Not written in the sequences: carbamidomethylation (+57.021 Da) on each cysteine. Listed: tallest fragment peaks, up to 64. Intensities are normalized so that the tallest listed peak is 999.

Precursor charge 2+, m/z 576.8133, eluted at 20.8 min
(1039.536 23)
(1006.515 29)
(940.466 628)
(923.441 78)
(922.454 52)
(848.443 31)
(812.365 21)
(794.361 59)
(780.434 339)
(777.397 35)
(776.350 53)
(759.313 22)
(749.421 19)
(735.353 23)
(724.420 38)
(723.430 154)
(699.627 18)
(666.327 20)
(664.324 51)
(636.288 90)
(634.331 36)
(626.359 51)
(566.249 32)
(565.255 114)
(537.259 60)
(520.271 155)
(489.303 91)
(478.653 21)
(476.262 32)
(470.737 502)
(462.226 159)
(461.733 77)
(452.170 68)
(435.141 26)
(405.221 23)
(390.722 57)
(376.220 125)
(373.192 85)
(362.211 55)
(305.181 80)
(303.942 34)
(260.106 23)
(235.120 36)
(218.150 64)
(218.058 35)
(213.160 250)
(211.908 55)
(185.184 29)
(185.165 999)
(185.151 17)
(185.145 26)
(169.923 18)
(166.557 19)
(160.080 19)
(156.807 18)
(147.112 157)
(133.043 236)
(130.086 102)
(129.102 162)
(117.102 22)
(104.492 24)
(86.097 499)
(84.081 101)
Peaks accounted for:
147.112 y1 +K
218.150 y2 +A
305.181 y3 +S
376.220 y4 +A
489.303 y5 +I
626.359 y6 +H
362.211 y7++ +P
780.434 y8 +G
390.722 y8++
940.466 y9 +C
470.737 y9++
1039.536 y10 +V
520.271 y10++
213.160 b2 +LV
373.192 b3 +C
664.324 b6 +GPH
848.443 b8 +IA
1006.515 b10 +SA
129.102 y1-H2O
130.086 y1-NH3
922.454 y9-H2O
923.441 y9-NH3
461.733 y9-H2O++
462.226 y9-NH3++
185.165 a2
218.058 internal-CG
235.120 internal-PH
260.106 internal-VC
405.221 internal-GPHI
452.170 internal-CGPH
84.081 K-NH3 immonium
86.097 L/I immonium
133.043 C(cam) immonium
Candidate sequences:
1. LVCGPHIASAK - very high, 99%
Modifications: only the fixed ones
Formula: C50H85N15O14S
Theoretical neutral mass: 1151.6121 Da
Mass error: -0.1 ppm
Bond coverage: 10 of 10
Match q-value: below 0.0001
Protein: Titin (Ttn, A2ASS6)
Residues: 9617-9627
Taxon: Mus musculus
Precursor neutral mass: 1151.612 Da
Order taken from the database: none

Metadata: Organism: Mus musculus. Protein digestion was performed with trypsin. Recorded with HCD fragmentation (instrument: Q Exactive HF).